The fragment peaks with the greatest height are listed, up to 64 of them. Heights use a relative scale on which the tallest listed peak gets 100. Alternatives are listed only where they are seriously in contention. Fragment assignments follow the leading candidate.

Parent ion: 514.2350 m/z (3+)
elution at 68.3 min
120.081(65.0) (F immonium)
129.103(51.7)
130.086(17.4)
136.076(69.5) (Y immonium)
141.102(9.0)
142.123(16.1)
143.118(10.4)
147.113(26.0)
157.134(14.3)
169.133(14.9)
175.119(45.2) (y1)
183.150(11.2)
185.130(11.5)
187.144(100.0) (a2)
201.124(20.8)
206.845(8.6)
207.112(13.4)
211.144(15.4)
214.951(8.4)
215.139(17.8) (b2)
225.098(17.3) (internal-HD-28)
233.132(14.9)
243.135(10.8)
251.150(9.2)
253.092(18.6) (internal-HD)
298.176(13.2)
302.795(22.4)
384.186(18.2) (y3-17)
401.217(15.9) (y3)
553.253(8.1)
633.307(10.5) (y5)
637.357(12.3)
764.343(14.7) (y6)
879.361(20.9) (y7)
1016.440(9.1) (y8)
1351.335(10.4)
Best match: TIYFHDMTMPER 0.99
Modified residues: none; Elemental formula: C68H101N17O20S2; Calculated monoisotopic mass: 1539.6850 Da; Explained intensity: 55%; Bond coverage: 7 of 11; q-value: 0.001; Protein's organism: Proteus mirabilis; Precursor neutral mass: 1539.683 Da; Termini: one end was not made by the enzyme

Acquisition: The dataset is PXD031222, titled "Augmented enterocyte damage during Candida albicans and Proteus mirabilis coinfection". Species in the dataset: Candida albicans and Proteus mirabilis HI4320. Cleavage enzyme: trypsin. Instrument used: Q Exactive HF.